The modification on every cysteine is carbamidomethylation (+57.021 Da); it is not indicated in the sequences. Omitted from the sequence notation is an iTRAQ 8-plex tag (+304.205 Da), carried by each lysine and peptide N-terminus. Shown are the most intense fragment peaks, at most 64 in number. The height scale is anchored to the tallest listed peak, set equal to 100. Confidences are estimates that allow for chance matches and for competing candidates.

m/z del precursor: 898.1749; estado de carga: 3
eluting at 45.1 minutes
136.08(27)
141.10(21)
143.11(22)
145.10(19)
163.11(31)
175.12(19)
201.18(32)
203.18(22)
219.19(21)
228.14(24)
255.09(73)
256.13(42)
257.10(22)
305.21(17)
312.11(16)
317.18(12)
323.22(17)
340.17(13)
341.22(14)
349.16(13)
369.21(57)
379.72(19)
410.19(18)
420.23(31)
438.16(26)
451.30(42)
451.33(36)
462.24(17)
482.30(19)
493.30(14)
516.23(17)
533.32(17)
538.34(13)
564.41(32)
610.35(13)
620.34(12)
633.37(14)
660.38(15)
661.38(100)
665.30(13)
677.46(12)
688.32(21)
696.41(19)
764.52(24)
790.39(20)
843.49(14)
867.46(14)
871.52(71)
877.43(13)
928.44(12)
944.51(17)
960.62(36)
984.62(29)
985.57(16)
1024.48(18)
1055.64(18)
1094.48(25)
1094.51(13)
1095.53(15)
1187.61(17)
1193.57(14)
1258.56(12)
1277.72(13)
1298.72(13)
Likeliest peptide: DIQPLIASSSVSDDPVSILK - 99%
Formula: C105[13C]14H202N28[15N]2O39
Monoisotopic mass: 2691.5156 Da
Mass error: -4.7 ppm
Share of listed intensity explained: 29%
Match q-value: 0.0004
Protein: RNase H type-1 domain-containing protein (Ahy_A05g022470, A0A445D0R4)
Position in protein: 25-44
Protein's organism: Arachis hypogaea
Measured neutral mass: 2691.503 Da
Stretches of unproven order: P4-L5, S8-V11, S12-D13, P15-V16, S17-I18, L19-K20
Peaks accounted for: intact tag (305.21) | b_1 (420.23) | PLIAS internal (482.30) | b_2 (533.32) | y_7++ (538.34) | y_2 (564.41) | b_3 (661.38) | y_4 (764.52) | b_5 (871.52) | y_6 (960.62) | b_6 (984.62) | b_7 (1055.64) | y_9 (1277.72) | b_10-H2O (1298.72)

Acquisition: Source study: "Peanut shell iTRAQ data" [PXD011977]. Sample: Arachis hypogaea. The protein sample was treated with trypsin for digestion. The instrument was TripleTOF 5600.